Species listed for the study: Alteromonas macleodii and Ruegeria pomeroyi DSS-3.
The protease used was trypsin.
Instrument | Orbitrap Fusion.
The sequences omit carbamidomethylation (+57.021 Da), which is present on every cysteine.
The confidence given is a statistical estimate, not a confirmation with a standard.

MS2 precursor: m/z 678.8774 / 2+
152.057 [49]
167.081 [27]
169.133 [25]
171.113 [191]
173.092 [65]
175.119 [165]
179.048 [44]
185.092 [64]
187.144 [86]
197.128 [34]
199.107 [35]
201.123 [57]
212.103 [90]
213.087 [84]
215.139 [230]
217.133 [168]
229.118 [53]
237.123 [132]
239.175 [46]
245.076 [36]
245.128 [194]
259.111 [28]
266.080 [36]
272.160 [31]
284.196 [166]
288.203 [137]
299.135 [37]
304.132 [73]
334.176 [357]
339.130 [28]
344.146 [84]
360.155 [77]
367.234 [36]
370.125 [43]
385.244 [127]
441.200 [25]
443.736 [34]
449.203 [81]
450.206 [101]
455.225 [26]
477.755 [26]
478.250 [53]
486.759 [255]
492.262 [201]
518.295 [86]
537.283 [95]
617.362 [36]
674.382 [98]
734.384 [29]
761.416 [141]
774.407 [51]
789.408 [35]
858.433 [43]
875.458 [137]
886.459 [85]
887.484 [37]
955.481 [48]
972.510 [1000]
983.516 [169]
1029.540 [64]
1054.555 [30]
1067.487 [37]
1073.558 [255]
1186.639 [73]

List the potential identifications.
GIITPNSGVTELR
Confidence: 99%

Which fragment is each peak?
b2 171.113 | y1 175.119 | internal IT-CO 187.144 | internal IT-H2O 197.128 | internal TP 199.107 | internal VT 201.123 | internal PN 212.103 | internal IT 215.139 | b3 284.196 | y2 288.203 | internal PNS 299.135 | b4-H2O 367.234 | b4 385.244 | internal PNSGV 455.225 | y9-H2O^2 477.755 | y9-NH3^2 478.250 | y9^2 486.759 | y4 518.295 | y10^2 537.283 | y5 617.362 | y6 674.382 | y7 761.416 | y8-NH3 858.433 | y8 875.458 | y9-NH3 955.481 | y9 972.510 | y10 1073.558 | y11 1186.639

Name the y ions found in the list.
y1, y2, y4, y5, y6, y7, y8, y9, y10 and y11.

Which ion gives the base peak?
The ion at m/z 972.510 is y9, corresponding to the last 9 residues (PNSGVTELR), charge 1+.

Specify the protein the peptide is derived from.
histidine kinase (SPO0541, Q5LW02, Ruegeria pomeroyi), residues 204 to 216.

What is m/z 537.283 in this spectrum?
That peak, m/z 537.283, is y10^2: the last 10 residues (TPNSGVTELR), charge 2+.